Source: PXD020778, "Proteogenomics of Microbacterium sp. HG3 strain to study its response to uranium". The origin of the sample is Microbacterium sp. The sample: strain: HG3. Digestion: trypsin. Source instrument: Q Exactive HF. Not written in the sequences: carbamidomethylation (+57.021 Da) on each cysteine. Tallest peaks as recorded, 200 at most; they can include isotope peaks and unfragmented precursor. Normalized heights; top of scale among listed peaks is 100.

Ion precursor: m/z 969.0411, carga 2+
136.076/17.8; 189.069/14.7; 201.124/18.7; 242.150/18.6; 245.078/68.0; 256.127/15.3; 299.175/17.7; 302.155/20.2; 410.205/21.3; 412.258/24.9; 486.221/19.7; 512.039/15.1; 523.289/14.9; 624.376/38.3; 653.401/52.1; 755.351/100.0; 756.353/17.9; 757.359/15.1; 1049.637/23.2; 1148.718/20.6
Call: IGAGLLQPVSLVQLEDEVG
Conf.: probable, 90%
PTMs: none | Intensity explained: 39% | Cleavages seen: 6 of 18 | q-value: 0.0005 | Residues the ladder does not order: I1-A3, L6-Q7, P8-L11, Q13-G19
Fragment assignments:
  242.150 b3
  299.175 b4
  412.258 b5
  653.401 b7
  1049.637 b11
  1148.718 b12
  486.221 int. QLED
  624.376 int. PVSLVQ